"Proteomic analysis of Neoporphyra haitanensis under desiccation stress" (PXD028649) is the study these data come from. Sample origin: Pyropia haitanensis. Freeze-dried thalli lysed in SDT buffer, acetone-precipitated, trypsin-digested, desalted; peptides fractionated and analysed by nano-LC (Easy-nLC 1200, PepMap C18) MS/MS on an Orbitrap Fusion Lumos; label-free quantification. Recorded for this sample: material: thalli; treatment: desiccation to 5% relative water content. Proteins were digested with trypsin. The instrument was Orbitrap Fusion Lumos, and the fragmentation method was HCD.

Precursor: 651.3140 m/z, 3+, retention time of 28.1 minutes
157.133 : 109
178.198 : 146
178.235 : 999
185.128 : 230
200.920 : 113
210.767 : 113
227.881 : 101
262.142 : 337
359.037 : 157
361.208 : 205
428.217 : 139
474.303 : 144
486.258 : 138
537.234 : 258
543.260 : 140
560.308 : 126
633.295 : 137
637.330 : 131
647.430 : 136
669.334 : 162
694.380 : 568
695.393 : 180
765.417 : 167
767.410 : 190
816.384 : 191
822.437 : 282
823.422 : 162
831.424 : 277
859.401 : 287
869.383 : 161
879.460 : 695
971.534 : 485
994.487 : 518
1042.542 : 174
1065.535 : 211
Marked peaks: 157.13: a2+; 185.13: b2+; 262.14: y2+; 361.21: y3+; 428.22: b5+; 633.30: y13++; 694.38: y6+; 765.42: y7+; 816.38: b9+; 822.44: y8+; 869.38: b10-H2O+; 879.46: y9+; 994.49: y10+; 1065.54: y11+
Putative peptide: LADGATGTEAADGGAGYLVDK
Chance of being right: 99%
Modified residues: none
Elemental formula: C82H130N22O33
Monoisotopic mass: 1950.9171 Da
Error: +1.6 ppm
Explained intensity: 46%